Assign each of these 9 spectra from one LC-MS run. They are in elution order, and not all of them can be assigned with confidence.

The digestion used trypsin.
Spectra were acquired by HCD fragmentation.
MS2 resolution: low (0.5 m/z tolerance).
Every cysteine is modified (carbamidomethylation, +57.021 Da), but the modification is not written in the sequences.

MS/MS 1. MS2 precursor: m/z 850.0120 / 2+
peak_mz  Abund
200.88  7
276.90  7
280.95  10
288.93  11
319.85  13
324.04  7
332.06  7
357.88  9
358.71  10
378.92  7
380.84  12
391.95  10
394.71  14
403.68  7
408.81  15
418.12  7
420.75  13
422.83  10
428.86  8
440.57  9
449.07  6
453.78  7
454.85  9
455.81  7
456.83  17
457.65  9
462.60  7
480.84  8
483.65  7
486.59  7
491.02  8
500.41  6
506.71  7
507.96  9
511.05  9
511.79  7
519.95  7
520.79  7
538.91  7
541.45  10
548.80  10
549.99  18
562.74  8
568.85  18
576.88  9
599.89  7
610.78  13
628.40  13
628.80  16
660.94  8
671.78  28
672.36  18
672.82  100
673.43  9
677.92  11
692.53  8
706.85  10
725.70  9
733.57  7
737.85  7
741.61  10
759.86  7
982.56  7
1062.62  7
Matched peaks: -
Best match: not identified

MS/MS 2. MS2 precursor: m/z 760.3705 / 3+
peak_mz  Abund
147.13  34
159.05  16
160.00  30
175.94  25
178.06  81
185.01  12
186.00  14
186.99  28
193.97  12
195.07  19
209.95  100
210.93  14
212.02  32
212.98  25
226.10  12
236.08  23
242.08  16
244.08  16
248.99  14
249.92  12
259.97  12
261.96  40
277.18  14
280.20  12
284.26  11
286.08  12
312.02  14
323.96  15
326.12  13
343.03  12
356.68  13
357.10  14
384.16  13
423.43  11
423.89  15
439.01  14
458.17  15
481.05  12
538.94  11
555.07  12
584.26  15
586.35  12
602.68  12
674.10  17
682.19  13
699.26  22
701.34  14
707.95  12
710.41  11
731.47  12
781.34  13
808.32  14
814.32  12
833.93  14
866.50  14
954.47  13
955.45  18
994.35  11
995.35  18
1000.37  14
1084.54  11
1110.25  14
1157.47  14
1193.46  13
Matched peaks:
* 147.13 = y(1)
* 244.08 = y(2)
* 954.47 = y(8)
* 682.19 = y(13)^2
* 1084.54 = b(11)
* 586.35 = b(12)^2
* 226.10 = y(2)-H2O
* 195.07 = b(2)-H2O
* 185.01 = a(2)
Best match: DPSCGQEAAAPSGPQLQVLEPK 35%

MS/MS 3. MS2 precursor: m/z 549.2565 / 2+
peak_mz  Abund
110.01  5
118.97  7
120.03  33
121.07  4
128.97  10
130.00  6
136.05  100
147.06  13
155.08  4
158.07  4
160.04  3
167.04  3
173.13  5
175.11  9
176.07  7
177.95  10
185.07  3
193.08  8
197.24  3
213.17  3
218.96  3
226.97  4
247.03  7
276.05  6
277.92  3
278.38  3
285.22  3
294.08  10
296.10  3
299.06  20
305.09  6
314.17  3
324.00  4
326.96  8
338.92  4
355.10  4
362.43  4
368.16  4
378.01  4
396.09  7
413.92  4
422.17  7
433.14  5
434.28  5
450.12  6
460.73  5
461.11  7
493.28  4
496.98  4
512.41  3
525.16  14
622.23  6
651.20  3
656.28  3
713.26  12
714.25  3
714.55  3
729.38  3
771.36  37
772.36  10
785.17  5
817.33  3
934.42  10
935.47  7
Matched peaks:
* 175.11 = y(1)
* 450.12 = y(4)
* 771.36 = y(7)
* 934.42 = y(8)
* 326.96 = b(2)
* 158.07 = y(1)-NH3
* 299.06 = a(2)
* 120.03 = imm(F)
* 772.36 = y(7) isotope
Best match: YYGYTGAFR 90%
Monoisotopic mass: 1096.4978 Da | Error: +0.6 ppm | Bond coverage: 4 of 8 | Residues whose order the peaks leave open: G3-T5, G6-F8

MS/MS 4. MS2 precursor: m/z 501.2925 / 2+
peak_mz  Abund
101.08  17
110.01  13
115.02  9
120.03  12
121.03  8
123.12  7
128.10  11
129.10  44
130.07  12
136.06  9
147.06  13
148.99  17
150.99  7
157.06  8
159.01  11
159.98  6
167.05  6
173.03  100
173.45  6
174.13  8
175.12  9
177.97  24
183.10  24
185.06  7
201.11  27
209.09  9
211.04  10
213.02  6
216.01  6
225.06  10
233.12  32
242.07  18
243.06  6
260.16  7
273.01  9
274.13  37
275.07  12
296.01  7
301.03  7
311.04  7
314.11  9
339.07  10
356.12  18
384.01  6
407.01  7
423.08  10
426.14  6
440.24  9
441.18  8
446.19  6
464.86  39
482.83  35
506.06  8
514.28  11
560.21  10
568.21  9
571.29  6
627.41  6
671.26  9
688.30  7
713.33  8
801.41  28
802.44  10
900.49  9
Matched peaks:
* 147.06 = y(1)
* 260.16 = y(2)
* 446.19 = y(3)
* 560.21 = y(4)
* 688.30 = y(5)
* 801.41 = y(6)
* 900.49 = y(7)
* 201.11 = b(2)
* 314.11 = b(3)
* 129.10 = y(1)-H2O
* 242.07 = y(2)-H2O
* 671.26 = y(5)-NH3
* 183.10 = b(2)-H2O
* 296.01 = b(3)-H2O
* 173.03 = a(2)
* 159.01 = imm(W)
* 802.44 = y(6) isotope
Best match: TVLQNWLK 99%
Monoisotopic mass: 1000.5706 Da | Error: -0.1 ppm | Bond coverage: 7 of 7 | Residues whose order the peaks leave open: none

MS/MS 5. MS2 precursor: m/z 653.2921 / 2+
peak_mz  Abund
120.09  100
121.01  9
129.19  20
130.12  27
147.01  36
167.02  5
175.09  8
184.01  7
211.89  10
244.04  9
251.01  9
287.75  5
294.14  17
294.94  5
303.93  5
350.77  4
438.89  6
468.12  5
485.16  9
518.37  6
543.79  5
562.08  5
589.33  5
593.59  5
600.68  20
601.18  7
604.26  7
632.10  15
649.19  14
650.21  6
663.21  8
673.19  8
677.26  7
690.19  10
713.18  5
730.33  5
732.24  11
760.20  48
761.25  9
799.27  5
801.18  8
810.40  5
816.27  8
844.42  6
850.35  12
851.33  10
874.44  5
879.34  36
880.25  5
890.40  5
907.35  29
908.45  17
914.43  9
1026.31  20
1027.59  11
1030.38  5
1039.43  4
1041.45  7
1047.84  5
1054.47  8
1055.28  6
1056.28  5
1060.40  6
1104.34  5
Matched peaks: -
Best match: no reliable match

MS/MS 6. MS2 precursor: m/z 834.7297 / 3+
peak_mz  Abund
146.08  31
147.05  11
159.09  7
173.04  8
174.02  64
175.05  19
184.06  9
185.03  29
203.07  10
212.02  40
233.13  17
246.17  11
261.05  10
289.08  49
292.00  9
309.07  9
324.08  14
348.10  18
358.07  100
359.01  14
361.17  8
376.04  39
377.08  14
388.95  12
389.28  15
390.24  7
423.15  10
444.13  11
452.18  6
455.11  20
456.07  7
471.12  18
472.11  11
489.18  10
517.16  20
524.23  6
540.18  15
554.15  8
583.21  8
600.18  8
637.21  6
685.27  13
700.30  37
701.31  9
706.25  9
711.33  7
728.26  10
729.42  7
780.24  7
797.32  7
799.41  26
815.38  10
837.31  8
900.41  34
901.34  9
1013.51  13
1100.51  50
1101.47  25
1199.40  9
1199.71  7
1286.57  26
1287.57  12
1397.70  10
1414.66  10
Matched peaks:
* 147.05 = y(1)
* 246.17 = y(2)
* 540.18 = y(4)
* 799.41 = y(6)
* 900.41 = y(7)
* 1013.51 = y(8)
* 1100.51 = y(9)
* 1199.71 = y(10)
* 1286.57 = y(11)
* 1414.66 = y(12)
* 174.02 = b(1)
* 289.08 = b(2)
* 376.04 = b(3)
* 489.18 = b(4)
* 797.32 = b(7)
* 1397.70 = y(12)-NH3
* 358.07 = b(3)-H2O
* 471.12 = b(4)-H2O
* 780.24 = b(7)-NH3
* 146.08 = a(1)
* 261.05 = a(2)
* 348.10 = a(3)
* 700.30 = y(5) or b(6)
* 359.01 = b(3)-H2O isotope
* 377.08 = b(3) isotope
* 901.34 = y(7) isotope
* 1101.47 = y(9) isotope
* 1287.57 = y(11) isotope
Best match: [Acetyl]-MDSLPNPYQQSVSLTVCYMVK 99%
Monoisotopic mass: 2501.1641 Da | Error: +1.3 ppm | Bond coverage: 15 of 20 | Residues whose order the peaks leave open: P5-P7, Y8-Q9, V16-C17, Y18-M19

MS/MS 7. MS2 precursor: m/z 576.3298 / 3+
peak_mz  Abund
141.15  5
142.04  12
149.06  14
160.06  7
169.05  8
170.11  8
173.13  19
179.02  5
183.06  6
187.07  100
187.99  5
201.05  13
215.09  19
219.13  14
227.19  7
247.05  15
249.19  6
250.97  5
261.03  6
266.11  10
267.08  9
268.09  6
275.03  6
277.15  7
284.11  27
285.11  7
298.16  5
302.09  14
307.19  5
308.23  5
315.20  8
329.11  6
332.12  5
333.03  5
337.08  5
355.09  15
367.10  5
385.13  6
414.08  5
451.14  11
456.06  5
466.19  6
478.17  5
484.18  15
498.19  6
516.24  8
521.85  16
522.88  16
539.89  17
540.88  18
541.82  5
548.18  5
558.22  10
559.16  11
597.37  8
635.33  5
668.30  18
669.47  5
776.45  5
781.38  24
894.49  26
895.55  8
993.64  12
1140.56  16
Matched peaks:
* 484.18 = y(4)
* 597.37 = y(5)
* 668.30 = y(6)
* 781.38 = y(7)
* 894.49 = y(8)
* 993.64 = y(9)
* 1140.56 = y(10)
* 215.09 = b(2)
* 302.09 = b(3)
* 516.24 = b(5)
* 201.05 = y(2)-NH3
* 329.11 = y(3)-H2O
* 466.19 = y(4)-H2O
* 284.11 = b(3)-H2O
* 498.19 = b(5)-H2O
* 187.07 = a(2)
* 669.47 = y(6) isotope
* 895.55 = y(8) isotope
Best match: DVSLTAFVLIALHEAK 99%
Monoisotopic mass: 1725.9665 Da | Error: +0.6 ppm | Bond coverage: 10 of 15 | Residues whose order the peaks leave open: D1-V2, L4-T5, H13-K16

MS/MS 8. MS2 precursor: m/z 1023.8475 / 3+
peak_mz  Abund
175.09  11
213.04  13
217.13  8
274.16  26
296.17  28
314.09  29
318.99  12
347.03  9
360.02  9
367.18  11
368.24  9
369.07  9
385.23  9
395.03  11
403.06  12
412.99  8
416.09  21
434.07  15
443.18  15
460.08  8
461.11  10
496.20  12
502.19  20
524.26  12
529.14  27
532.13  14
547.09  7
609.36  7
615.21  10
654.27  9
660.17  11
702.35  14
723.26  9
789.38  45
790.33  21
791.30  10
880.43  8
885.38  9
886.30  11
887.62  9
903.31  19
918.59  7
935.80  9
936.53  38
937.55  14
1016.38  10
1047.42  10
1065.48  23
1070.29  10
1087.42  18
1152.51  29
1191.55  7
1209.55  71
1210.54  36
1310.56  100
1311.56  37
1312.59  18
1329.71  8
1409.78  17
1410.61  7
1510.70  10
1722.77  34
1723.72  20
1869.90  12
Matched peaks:
* 175.09 = y(1)
* 274.16 = y(2)
* 403.06 = y(3)
* 502.19 = y(4)
* 615.21 = y(5)
* 702.35 = y(6)
* 789.38 = y(7)
* 936.53 = y(8)
* 1065.48 = y(9)
* 1152.51 = y(10)
* 1209.55 = y(11)
* 1310.56 = y(12)
* 1409.78 = y(13)
* 1510.70 = y(14)
* 1722.77 = y(16)
* 1869.90 = y(17)
* 935.80 = y(17)^2
* 347.03 = b(2)
* 434.07 = b(3)
* 547.09 = b(4)
* 660.17 = b(5)
* 903.31 = b(7)
* 1016.38 = b(8)
* 1087.42 = b(9)
* 880.43 = b(15)^2
* 385.23 = y(3)-H2O
* 918.59 = y(8)-H2O
* 1047.42 = y(9)-H2O
* 1191.55 = y(11)-H2O
* 416.09 = b(3)-H2O
* 529.14 = b(4)-H2O
* 885.38 = b(7)-H2O
* 886.30 = b(7)-NH3
* 1329.71 = b(11)-H2O
* 318.99 = a(2)
* 790.33 = y(7) isotope
* 937.55 = y(8) isotope
* 1210.54 = y(11) isotope
* 1311.56 = y(12) isotope
* 1410.61 = y(13) isotope
* 1723.72 = y(16) isotope
Best match: CWSIIENLAIFPDTVTGSEFSSLVEVR 99%
Monoisotopic mass: 3068.5165 Da | Error: +1.4 ppm | Bond coverage: 23 of 26 | Residues whose order the peaks leave open: C1-W2, E6-N7, P12-D13

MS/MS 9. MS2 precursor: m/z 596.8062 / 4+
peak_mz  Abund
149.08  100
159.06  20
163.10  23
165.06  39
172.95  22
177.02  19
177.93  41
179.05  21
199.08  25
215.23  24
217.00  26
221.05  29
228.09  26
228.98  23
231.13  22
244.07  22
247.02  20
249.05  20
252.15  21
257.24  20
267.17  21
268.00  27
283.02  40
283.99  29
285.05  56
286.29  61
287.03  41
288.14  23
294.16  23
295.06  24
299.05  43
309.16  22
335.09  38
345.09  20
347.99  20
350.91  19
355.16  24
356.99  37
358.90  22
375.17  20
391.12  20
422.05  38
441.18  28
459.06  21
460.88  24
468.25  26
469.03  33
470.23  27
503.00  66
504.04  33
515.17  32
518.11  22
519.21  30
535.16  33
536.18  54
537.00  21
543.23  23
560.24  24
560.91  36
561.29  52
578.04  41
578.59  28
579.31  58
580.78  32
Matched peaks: -
Best match: no peptide assigned